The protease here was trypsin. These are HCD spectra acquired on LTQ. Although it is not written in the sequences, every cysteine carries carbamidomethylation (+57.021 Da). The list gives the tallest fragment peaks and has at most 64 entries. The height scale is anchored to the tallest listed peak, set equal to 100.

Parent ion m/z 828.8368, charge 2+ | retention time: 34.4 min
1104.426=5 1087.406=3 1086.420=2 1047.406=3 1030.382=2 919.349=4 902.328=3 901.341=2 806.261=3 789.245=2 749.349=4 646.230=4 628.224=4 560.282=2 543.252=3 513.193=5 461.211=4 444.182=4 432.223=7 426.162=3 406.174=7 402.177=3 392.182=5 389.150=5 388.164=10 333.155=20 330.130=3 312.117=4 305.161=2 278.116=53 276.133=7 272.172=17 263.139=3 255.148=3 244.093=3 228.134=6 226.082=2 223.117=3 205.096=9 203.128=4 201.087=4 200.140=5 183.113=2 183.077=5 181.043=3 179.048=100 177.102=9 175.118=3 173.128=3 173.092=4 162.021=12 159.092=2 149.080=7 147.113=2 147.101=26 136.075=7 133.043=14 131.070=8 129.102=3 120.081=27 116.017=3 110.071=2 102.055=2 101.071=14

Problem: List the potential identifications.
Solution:
1. EAENSDCLQGFQVC [99%]

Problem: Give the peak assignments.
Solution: 179.048 (y1), 278.116 (y2), 120.081 (imm(F)), 333.155 (int(QGF)), 133.043 (imm(C(cam))), 101.071 (imm(Q)), 388.164 (y3-H2O), 205.096 (int(GF)), 177.102 (int(GF-CO)), 406.174 (y3), 432.223 (int(GFQV)), 276.133 (int(FQ)), 228.134 (int(QV)), 200.140 (int(QV-CO)), 389.150 (y3-NH3), 1104.426 (b10), 513.193 (b5-H2O), 183.077 (b2-H2O), 628.224 (b6-H2O), 461.211 (int(QGFQ)), 201.087 (b2), 312.117 (b3-H2O), 173.092 (a2), 919.349 (b8), 646.230 (b6), 244.093 (int(EN)), 806.261 (b7), 1087.406 (b10-NH3), 1047.406 (b9), 330.130 (b3), 426.162 (b4-H2O), 402.177 (int(CLQ)), 1030.382 (b9-NH3), 901.341 (b8-H2O), 226.082 (int(EN-H2O)), 102.055 (a1), 1086.420 (b10-H2O)